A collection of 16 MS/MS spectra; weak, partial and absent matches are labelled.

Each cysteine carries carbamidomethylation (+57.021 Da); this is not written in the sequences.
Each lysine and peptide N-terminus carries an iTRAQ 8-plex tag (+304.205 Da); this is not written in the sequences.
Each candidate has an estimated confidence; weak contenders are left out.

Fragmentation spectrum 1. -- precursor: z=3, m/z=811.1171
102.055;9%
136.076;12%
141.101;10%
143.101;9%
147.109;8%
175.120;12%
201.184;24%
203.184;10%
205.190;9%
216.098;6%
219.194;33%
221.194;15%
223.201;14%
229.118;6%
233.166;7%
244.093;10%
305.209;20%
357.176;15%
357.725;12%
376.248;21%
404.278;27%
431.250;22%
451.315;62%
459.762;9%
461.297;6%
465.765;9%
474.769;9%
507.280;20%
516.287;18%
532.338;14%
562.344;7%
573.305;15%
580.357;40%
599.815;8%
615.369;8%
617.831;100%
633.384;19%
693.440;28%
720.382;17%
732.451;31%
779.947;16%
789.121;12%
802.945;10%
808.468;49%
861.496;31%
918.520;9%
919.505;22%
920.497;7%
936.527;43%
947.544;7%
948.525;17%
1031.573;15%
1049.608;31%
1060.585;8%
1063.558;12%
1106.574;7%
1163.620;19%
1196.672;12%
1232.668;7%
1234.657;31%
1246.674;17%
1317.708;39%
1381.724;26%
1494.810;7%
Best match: VGATVESTNAFIQDLEK with an M+1 precursor
Conf.: 99%
Alternative assignments: nothing close
Explained peaks:
Imm-E 102.055
internal TN 216.098
internal VE 229.118
internal QD 244.093
cleaved tag 305.209
internal IQD 357.176
b1 404.278
y1 451.315
y5-H2O^2+ 459.762
b2 461.297
b3 532.338
y2-H2O 562.344
y2 580.357
b4-H2O 615.369
b4 633.384
y3 693.440
b5 732.451
y4 808.468
b6 861.496
y5-H2O 918.520
y5-NH3 919.505
y5 936.527
b7 948.525
b8-H2O 1031.573
y6 1049.608
b9 1163.620
y7 1196.672
b10 1234.657
b11 1381.724
b12 1494.810

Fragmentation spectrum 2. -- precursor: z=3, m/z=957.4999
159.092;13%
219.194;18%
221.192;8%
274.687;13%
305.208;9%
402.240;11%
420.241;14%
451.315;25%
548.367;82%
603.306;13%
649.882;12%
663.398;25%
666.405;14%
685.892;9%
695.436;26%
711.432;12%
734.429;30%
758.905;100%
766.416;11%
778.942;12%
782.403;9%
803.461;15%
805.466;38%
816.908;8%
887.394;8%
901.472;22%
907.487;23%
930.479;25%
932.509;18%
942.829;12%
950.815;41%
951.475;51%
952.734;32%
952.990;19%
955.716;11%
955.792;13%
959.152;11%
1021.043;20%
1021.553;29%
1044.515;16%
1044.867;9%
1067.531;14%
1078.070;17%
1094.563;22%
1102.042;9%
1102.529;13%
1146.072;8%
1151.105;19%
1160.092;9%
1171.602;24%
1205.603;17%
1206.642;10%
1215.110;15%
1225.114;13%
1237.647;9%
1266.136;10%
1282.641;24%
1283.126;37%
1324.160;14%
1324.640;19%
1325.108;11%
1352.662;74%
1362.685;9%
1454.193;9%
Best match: DGSFAGLDGLDPTLSWEHSQK with an M+2 precursor
Conf.: 99%
Alternative assignments: nothing close
Explained peaks:
Imm-W 159.092
y4^2+ 402.240
b1 420.241
y1 451.315
y7^2+ 603.306
y3 666.405
y10^2+ 758.905
b5 782.403
y4 803.461
y13^2+ 901.472
y5 932.509
precursor-H2O^3+ 950.815
b8 1067.531
b18^2+ 1102.042
y7 1205.603
y20^2+ 1225.114
b10 1237.647
b11 1352.662

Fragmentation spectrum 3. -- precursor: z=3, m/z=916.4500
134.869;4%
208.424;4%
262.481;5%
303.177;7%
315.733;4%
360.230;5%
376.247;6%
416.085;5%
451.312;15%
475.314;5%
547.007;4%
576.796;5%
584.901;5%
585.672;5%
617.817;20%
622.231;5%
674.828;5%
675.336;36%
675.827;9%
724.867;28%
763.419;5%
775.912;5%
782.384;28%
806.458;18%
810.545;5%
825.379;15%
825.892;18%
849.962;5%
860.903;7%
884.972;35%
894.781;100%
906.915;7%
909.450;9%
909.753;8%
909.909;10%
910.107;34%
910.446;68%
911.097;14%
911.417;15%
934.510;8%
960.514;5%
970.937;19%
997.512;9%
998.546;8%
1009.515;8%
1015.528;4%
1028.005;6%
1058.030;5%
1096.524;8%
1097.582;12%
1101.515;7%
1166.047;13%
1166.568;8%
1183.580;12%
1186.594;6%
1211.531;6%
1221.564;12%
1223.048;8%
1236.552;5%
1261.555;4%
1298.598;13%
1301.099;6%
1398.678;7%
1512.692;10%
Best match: ATLTDGAYHDVDSSVM[Oxidation]AFEIAGR with an M+1 precursor
Conf.: 99%
Alternative assignments: nothing close
Explained peaks:
y3 303.177
b1 376.247
b9^2+ 617.817
b10^2+ 675.336
b11^2+ 724.867
y7 763.419
b12^2+ 782.384
b5 806.458
y15^2+ 825.379
b13^2+ 825.892
precursor-CH4SO^3+ 894.781
y16^2+ 906.915
precursor-H2O^3+ 910.107
y8 910.446
b7 934.510
y18^2+ 970.937
y9 1009.515
b17^2+ 1028.005
y10 1096.524
b8 1097.582
b18^2+ 1101.515
b19^2+ 1166.047
y11-NH3 1166.568
y11 1183.580
y12 1298.598
y14 1512.692

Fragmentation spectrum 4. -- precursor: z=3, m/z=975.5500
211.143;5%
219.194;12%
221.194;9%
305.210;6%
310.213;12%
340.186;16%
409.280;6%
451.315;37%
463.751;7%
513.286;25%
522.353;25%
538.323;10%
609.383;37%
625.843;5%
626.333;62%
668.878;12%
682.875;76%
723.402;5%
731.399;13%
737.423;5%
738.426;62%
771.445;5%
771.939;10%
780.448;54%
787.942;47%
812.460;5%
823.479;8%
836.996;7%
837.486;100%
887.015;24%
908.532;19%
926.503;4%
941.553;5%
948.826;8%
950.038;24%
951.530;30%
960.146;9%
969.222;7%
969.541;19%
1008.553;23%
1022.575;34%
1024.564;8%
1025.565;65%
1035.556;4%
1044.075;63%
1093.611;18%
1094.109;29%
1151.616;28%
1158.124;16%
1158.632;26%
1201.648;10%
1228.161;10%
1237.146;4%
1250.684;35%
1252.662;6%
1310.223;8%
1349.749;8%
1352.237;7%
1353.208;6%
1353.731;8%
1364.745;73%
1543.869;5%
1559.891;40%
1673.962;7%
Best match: GHVVDNVPEIPLVVENAVESAK with an M+1 precursor
Conf.: 99%
Alternative assignments: nothing close
Explained peaks:
internal IP 211.143
cleaved tag 305.210
internal PLV 310.213
internal PEI 340.186
internal PLVV 409.280
y1 451.315
b6^2+ 463.751
b7^2+ 513.286
y2 522.353
internal PLVVE 538.323
y3 609.383
y9^2+ 625.843
b9^2+ 626.333
b10^2+ 682.875
y11-NH3^2+ 723.402
b11^2+ 731.399
y4 738.426
y12-H2O^2+ 771.445
y12-NH3^2+ 771.939
y12^2+ 780.448
b12^2+ 787.942
b5 812.460
y13^2+ 836.996
y5 837.486
b14^2+ 887.015
y6 908.532
b6 926.503
y15^2+ 950.038
b15^2+ 951.530
precursor-H2O^3+ 969.222
precursor-NH3^3+ 969.541
b16^2+ 1008.553
y7 1022.575
b7 1025.565
b17-NH3^2+ 1035.556
b17^2+ 1044.075
b18^2+ 1093.611
b18^2+ iso1 1094.109
y8 1151.616
b19^2+ 1158.124
b19^2+ iso1 1158.632
b20^2+ 1201.648
b21-H2O^2+ 1228.161
b21^2+ 1237.146
y9 1250.684
y10 1349.749
b10 1364.745
y12 1559.891
b13 1673.962

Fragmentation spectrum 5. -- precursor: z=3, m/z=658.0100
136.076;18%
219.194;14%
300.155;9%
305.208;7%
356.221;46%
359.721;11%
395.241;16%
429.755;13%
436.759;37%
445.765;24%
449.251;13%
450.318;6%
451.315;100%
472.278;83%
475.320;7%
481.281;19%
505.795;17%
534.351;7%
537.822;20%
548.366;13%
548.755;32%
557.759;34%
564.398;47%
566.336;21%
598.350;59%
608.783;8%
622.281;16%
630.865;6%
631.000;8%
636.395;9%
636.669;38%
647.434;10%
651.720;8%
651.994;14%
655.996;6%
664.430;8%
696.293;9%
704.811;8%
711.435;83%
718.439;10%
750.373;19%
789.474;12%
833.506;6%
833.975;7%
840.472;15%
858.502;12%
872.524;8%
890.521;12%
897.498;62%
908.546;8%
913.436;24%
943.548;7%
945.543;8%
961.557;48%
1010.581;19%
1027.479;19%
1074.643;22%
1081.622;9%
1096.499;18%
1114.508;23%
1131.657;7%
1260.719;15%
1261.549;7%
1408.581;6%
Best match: GLCGGYN[Deamidated]SFM[Oxidation]IK
Conf.: 90%
Alternative assignments: nothing close
Explained peaks:
Imm-Y 136.076
y3^2+ 356.221
y4^2+ 429.755
y1 451.315
b2 475.320
y2 564.398
y3-CH4SO 647.434
y3 711.435
y4 858.502
y5 945.543
b7 1027.479
b8-H2O 1096.499
b8 1114.508

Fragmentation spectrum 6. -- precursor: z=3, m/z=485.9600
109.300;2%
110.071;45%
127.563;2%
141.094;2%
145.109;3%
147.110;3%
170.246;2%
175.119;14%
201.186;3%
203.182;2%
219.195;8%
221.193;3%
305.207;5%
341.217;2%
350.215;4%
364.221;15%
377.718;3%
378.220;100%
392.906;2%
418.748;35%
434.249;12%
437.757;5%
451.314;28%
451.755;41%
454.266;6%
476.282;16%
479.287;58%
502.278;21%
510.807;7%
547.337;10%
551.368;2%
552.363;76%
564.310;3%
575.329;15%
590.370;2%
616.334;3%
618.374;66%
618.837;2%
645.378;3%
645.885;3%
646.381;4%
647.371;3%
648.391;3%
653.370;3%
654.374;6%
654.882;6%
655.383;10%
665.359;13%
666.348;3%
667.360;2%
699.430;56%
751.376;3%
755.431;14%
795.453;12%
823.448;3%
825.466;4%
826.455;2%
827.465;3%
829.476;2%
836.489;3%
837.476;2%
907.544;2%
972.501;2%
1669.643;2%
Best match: EIAHFTK with an M+2 precursor
Conf.: 99%
Alternative assignments: nothing close
Explained peaks:
Imm-H 110.071
y3-H2O^2+ 341.217
y3^2+ 350.215
b4^2+ 378.220
y4^2+ 418.748
b1 434.249
y1 451.314
b5^2+ 451.755
y5^2+ 454.266
precursor-H2O^3+ 479.287
b6^2+ 502.278
y6^2+ 510.807
b2 547.337
y2 552.363
b3 618.374
y3 699.430
b4 755.431
y4 836.489

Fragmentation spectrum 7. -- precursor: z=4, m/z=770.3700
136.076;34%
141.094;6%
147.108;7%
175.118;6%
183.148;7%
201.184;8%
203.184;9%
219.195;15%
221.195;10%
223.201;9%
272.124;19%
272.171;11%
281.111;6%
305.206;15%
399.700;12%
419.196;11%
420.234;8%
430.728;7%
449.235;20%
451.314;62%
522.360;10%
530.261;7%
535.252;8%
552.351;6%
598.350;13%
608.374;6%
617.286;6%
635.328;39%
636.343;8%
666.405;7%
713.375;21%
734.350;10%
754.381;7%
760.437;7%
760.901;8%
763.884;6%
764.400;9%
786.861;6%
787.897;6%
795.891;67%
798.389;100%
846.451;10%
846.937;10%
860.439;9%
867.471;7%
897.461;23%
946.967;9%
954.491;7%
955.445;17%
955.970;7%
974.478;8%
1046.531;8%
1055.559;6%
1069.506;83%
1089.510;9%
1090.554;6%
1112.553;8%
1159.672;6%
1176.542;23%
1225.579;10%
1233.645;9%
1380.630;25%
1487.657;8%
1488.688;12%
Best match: N[Deamidated]TGGYVGDVGFDPLGFSDNFDM[Oxidation]K with an M+1 precursor
Conf.: 90%
Alternative assignments: nothing close
Explained peaks:
Imm-Y 136.076
internal VGD 272.124
b1 420.234
y4^2+ 430.728
y1 451.314
y2 598.350
internal PLGFSD 617.286
b4 635.328
y3 713.375
y11-CH4SO^2+ 763.884
y11^2+ 795.891
b5 798.389
y4 860.439
b6 897.461
b7 954.491
y14^2+ 955.445
y5 974.478
b8 1069.506
y6 1089.510
y7 1176.542
b10 1225.579
y9 1380.630
b12 1487.657

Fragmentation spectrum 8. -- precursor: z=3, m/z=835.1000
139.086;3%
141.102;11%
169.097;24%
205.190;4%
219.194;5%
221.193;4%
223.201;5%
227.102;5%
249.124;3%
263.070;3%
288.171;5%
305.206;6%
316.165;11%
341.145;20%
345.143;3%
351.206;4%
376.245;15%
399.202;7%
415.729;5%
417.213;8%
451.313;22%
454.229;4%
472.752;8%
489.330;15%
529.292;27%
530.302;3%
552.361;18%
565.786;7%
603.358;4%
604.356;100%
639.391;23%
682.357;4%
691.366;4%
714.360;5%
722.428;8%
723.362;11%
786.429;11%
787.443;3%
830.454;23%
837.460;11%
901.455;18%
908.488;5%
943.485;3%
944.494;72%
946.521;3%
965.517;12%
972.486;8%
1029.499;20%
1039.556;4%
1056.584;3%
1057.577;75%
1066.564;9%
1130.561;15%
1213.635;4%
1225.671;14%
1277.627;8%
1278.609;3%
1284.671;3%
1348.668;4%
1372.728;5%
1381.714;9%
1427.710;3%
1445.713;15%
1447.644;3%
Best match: ALDPENLPAFTGADM[Oxidation]STK with an M+1 precursor
Conf.: 99%
Alternative assignments: nothing close
Explained peaks:
internal PA-CO 141.102
internal PA 169.097
internal PE 227.102
internal FT 249.124
internal DM[Oxidation] 263.070
internal PAF 316.165
internal PEN 341.145
b1 376.245
internal PAFT 417.213
y1 451.313
internal PENL 454.229
b2 489.330
y2 552.361
y8^2+ 565.786
b3 604.356
y3 639.391
y11-CH4SO^2+ 691.366
y11-H2O^2+ 714.360
y4-CH4SO 722.428
y11^2+ 723.362
y4 786.429
b5 830.454
y5-CH4SO 837.460
y5 901.455
y6-CH4SO 908.488
b6 944.494
y7-CH4SO 965.517
y6 972.486
y7 1029.499
b7-H2O 1039.556
b7 1057.577
y8-CH4SO 1066.564
y8 1130.561
y9-CH4SO 1213.635
b9 1225.671
y9 1277.627
y10-CH4SO 1284.671
y10 1348.668
b10 1372.728
y11-CH4SO 1381.714
y11-H2O 1427.710
y11 1445.713

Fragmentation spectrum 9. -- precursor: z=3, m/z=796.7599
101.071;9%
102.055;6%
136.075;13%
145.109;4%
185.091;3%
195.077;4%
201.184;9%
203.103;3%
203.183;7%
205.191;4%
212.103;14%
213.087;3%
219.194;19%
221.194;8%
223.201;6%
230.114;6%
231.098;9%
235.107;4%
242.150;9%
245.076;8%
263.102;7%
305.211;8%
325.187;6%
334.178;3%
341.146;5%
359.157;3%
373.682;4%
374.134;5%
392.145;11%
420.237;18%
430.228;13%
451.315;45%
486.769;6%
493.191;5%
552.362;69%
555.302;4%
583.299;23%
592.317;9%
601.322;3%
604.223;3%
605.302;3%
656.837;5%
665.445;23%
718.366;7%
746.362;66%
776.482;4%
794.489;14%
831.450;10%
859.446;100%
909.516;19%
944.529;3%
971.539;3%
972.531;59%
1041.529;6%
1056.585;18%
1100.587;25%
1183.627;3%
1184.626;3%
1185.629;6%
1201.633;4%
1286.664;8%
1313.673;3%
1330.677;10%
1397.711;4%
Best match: DYYLIQTEFDELTK with an M+2 precursor
Conf.: 99%
Alternative assignments: nothing close
Explained peaks:
Imm-Q 101.071
Imm-E 102.055
Imm-Y 136.075
internal TE-CO 203.103
internal QT-H2O 212.103
internal TE-H2O 213.087
internal QT 230.114
internal TE 231.098
internal FD-CO 235.107
internal IQ 242.150
internal DE 245.076
internal FD 263.102
cleaved tag 305.211
internal QTE-H2O 341.146
internal QTE 359.157
internal EFD-H2O 374.134
internal EFD 392.145
b1 420.237
y1 451.315
internal TEFD 493.191
y2 552.362
a2 555.302
b2 583.299
y3 665.445
a3 718.366
b3 746.362
y4-H2O 776.482
y4 794.489
a4 831.450
b4 859.446
y5 909.516
a5 944.529
b5 972.531
y6 1056.585
b6 1100.587
b7-H2O 1183.627
b7-H2O iso1 1184.626
y7 1185.629
b7 1201.633
y8 1286.664
b8 1330.677
y9-NH3 1397.711

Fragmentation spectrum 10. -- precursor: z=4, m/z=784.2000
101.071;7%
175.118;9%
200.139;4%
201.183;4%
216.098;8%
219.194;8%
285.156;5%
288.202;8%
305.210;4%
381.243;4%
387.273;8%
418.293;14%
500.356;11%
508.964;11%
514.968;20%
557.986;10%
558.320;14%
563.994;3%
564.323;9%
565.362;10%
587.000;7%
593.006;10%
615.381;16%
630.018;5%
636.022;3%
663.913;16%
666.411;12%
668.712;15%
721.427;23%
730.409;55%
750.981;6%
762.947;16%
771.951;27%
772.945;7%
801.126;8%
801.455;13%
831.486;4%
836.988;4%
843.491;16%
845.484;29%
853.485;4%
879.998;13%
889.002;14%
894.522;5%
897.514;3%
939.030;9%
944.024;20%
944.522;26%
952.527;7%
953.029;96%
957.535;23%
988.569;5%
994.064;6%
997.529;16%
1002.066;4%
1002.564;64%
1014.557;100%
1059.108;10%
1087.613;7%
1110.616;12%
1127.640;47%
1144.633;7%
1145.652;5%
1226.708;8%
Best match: LFTIDKDTFSQVLGNLDDLVLR with an M+3 precursor
Conf.: 99%
Alternative assignments: nothing close
Explained peaks:
Imm-Q 101.071
y1 175.118
internal SQ 216.098
internal LGN 285.156
y2 288.202
cleaved tag 305.210
y3 387.273
b1 418.293
y4 500.356
y10^2+ 564.323
b2 565.362
y5 615.381
b6^2+ 663.913
b3 666.411
b7^2+ 721.427
y6 730.409
b8-H2O^2+ 762.947
b8^2+ 771.951
y7 843.491
b9^2+ 845.484
b10-H2O^2+ 879.998
b10^2+ 889.002
b5 894.522
b11-H2O^2+ 944.024
b11-NH3^2+ 944.522
b11^2+ 953.029
y8 957.535
y9-NH3 997.529
b12^2+ 1002.564
y9 1014.557
b13^2+ 1059.108
b14^2+ 1087.613
y10-NH3 1110.616
y10 1127.640
b15^2+ 1144.633
y11 1226.708

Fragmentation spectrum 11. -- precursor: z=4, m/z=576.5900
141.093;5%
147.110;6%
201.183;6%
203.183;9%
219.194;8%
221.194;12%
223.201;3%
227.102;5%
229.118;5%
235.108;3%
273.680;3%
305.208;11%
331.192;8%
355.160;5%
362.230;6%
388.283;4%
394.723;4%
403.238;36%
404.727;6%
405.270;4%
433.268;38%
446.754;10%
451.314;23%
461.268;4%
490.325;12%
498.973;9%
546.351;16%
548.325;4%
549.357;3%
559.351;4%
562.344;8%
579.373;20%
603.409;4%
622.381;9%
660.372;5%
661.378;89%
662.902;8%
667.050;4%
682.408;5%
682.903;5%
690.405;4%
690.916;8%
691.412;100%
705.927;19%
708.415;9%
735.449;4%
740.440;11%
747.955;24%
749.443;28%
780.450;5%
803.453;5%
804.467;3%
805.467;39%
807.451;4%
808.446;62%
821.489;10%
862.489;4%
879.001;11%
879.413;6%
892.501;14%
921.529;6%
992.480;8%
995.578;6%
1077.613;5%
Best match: GAIDFLGKSPEQK with an M+1 precursor
Conf.: 99%
Alternative assignments: nothing close
Explained peaks:
internal PE 227.102
internal ID 229.118
cleaved tag 305.208
internal PEQ 355.160
b1 362.230
y4-NH3^2+ 394.723
y4^2+ 403.238
a2 405.270
b2 433.268
y5^2+ 446.754
y1 451.314
internal GK 490.325
y8^3+ 498.973
b3 546.351
y2-NH3 562.344
y2 579.373
internal LGK 603.409
b4 661.378
y6^2+ 662.902
y7-H2O^2+ 682.408
y7-NH3^2+ 682.903
y3-H2O 690.405
y7^2+ 691.412
b8^2+ 705.927
y3 708.415
b9-H2O^2+ 740.440
y8^2+ 747.955
b9^2+ 749.443
a5 780.450
y4 805.467
b5 808.446
y9^2+ 821.489
b11^2+ 862.489
y10^2+ 879.001
y5 892.501
b6 921.529

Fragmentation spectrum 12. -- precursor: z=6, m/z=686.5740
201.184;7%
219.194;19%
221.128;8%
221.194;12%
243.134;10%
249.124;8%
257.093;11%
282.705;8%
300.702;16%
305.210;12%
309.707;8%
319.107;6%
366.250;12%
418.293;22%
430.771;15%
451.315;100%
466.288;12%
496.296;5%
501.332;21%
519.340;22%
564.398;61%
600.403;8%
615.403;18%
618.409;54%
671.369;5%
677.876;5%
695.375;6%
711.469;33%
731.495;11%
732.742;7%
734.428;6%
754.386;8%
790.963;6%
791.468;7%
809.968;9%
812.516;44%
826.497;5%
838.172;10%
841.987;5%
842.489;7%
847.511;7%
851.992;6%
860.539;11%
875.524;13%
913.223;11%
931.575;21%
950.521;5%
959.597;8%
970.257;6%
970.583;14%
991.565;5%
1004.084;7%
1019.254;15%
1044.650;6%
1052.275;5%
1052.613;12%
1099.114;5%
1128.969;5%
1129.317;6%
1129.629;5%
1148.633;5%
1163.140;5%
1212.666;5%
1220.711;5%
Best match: ITVLEALLDKCDKVIIGGGM[Oxidation]VFTFLK with an M+1 precursor
Conf.: 99%
Alternative assignments: nothing close
Explained peaks:
internal FT-CO 221.128
internal LE 243.134
internal FT 249.124
y2^2+ 282.705
cleaved tag 305.210
internal GGGM[Oxidation] 319.107
b1 418.293
y1 451.315
b2-H2O 501.332
b2 519.340
y2 564.398
b3-H2O 600.403
b3 618.409
y3 711.469
b4 731.495
y4 812.516
y13-H2O^2+ 842.489
b5 860.539
b15^3+ 875.524
b16^3+ 913.223
b6 931.575
y5 959.597
b19^3+ 970.257
b19^3+ iso1 970.583
b20^3+ 1019.254
b7 1044.650
b21^3+ 1052.275
b21^3+ iso1 1052.613

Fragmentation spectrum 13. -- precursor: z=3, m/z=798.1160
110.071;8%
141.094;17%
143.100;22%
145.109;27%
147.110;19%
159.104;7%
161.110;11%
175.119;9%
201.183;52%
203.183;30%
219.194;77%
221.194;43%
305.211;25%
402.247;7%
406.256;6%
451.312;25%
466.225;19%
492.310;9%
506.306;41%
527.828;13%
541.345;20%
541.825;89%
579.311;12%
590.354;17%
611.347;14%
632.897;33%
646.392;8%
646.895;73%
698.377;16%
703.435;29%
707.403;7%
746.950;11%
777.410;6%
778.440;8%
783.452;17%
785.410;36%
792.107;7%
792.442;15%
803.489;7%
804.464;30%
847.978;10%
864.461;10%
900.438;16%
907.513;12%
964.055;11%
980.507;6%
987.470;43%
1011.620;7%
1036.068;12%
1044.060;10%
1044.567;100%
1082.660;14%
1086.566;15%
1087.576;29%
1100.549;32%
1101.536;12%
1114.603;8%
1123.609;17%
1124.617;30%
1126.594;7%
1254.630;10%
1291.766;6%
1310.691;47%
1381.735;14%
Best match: CLKAPILSDSSCK with an M+1 precursor
Conf.: 99%
Alternative assignments: nothing close
Explained peaks:
cleaved tag 305.211
y1 451.312
y2 611.347
b6^2+ 646.392
b6^2+ iso1 646.895
y3 698.377
y4 785.410
precursor-NH3^3+ 792.107
precursor-NH3^3+ iso1 792.442
y5 900.438
y11^2+ 907.513
y12^2+ 964.055
y6 987.470
y7 1100.549
y9 1310.691
y10 1381.735

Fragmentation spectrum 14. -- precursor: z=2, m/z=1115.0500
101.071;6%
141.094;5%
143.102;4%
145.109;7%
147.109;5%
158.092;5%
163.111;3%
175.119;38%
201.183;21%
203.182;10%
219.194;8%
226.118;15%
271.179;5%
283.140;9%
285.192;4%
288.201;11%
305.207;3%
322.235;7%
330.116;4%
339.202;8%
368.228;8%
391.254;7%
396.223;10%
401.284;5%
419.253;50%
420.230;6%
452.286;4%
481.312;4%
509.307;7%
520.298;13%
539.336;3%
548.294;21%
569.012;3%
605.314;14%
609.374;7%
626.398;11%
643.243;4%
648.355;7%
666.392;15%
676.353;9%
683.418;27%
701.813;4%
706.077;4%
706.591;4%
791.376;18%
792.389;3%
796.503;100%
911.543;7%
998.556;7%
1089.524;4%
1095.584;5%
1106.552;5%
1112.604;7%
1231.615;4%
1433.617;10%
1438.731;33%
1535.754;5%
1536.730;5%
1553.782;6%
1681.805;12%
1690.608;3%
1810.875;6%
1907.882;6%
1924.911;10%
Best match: none found

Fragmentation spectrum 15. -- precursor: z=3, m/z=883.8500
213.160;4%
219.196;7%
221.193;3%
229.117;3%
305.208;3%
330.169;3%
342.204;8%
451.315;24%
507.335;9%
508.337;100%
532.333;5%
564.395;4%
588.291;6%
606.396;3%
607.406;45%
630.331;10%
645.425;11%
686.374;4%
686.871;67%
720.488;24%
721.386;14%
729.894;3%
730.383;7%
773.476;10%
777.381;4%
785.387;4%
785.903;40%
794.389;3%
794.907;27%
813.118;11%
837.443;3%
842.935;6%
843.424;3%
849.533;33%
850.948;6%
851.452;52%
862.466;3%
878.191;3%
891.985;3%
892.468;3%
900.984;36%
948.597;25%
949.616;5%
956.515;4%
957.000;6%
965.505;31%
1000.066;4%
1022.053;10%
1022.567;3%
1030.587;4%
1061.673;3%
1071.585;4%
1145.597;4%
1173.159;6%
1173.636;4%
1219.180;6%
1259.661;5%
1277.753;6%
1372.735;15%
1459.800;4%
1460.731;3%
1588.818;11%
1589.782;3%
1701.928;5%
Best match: NILQQEDNLSEIVQ[Deamidated]LVGK
Conf.: 90%
Alternative assignments: nothing close
Explained peaks:
internal IV 213.160
internal VQ[Deamidated] 229.117
y1 451.315
y2 508.337
b2 532.333
y3 607.406
b3 645.425
y4 720.488
b4 773.476
y5 849.533
y6 948.597
b6 1030.587
y7 1061.673
b7 1145.597
b8 1259.661
y9 1277.753
b9 1372.735
b11 1588.818

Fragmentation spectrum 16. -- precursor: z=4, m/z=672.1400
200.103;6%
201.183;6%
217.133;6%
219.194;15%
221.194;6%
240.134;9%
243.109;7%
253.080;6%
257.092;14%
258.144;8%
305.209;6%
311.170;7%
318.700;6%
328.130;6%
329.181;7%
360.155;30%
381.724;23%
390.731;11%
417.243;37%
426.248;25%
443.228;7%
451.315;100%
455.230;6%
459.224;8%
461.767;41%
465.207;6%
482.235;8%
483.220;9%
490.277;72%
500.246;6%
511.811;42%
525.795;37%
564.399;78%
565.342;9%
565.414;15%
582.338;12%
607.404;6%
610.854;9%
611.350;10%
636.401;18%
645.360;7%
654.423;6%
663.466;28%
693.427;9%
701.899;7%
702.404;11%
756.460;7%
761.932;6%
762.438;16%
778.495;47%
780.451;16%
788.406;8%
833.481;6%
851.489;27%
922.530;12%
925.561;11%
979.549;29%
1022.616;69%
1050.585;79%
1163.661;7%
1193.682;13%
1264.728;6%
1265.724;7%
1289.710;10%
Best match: FLAGSAAGAIGSIAGNPFDVLK with an M+1 precursor
Conf.: 99%
Alternative assignments: nothing close
Explained peaks:
internal AAG 200.103
internal IGS-H2O 240.134
internal AGN 243.109
internal IGS 258.144
cleaved tag 305.209
internal LAGS 329.181
internal PFD 360.155
y1 451.315
internal PFDV 459.224
y6^2+ 511.811
y2 564.399
b3 636.401
y3 663.466
b4 693.427
b5-H2O 762.438
y4 778.495
b5 780.451
b6-H2O 833.481
b6 851.489
b7 922.530
y5 925.561
b8 979.549
y6 1022.616
b9 1050.585
b10 1163.661
y8 1193.682
y9 1264.728
y9 iso1 1265.724
b12-H2O 1289.710

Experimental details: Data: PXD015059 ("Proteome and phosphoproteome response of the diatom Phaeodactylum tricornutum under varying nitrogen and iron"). Organism(s): Phaeodactylum tricornutum. Peptides were produced with trypsin as the protease. The experiment used LTQ Orbitrap Velos as its mass spectrometer.